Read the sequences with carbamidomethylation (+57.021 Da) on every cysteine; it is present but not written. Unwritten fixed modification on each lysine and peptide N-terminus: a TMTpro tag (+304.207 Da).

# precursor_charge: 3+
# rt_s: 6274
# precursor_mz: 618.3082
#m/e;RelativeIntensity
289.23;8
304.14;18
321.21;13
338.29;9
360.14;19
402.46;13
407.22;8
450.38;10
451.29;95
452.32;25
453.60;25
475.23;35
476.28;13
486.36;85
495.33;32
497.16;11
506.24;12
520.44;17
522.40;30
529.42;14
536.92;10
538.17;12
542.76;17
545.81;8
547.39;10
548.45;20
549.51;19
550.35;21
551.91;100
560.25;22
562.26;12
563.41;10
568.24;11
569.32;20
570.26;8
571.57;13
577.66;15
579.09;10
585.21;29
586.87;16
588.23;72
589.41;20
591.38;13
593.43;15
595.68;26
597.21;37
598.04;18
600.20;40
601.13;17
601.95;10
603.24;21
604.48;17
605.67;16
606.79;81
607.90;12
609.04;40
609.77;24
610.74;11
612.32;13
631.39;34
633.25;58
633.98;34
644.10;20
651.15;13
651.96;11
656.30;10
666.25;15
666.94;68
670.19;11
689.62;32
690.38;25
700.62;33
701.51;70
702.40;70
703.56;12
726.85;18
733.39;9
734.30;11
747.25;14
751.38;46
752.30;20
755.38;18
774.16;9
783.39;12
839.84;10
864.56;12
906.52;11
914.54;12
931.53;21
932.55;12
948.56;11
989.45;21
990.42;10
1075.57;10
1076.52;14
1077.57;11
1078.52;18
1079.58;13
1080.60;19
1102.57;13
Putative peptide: TYGESM(ox)LYLDGQR
Estimated probability: 90%
Theoretical neutral mass: 1851.8998 Da | Mass error: +1.6 ppm | Intensity explained: 28% | Bonds covered: 8 of 12 | Source protein: Acyl-coenzyme A thioesterase 9, mitochondrial (ACOT9, Q9Y305) | Order taken from the database: T1-Y2, G3-E4, G11-R13
Fragment annotation:
y3 +GQR: 360.14
y4 +D: 475.23
y5 +L: 588.23
y6 +Y: 751.38
y7 +L: 864.56
y8^2 +M(ox): 506.24
b2 +TY: 569.32
b4 +GE: 755.38
b6 +SM(ox): 989.45
b6^2: 495.33
b7 +L: 1102.57
b7^2: 551.91
b8^2 +Y: 633.25
b9^2 +L: 689.62
b6-H2O^2: 486.36
y4 iso1: 476.28
b2 iso1: 570.26
y5 iso1: 589.41
y6 iso1: 752.30
b6 iso1: 990.42

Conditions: The origin of the sample is Homo sapiens. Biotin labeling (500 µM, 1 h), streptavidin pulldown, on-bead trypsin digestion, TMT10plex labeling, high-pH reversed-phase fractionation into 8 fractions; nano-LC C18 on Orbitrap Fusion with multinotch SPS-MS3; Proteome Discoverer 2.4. The enzyme used for digestion was trypsin. Tandem mass spectra were obtained on Orbitrap Fusion by means of CID fragmentation. Low-resolution MS/MS; allow 0.5 m/z on fragment masses.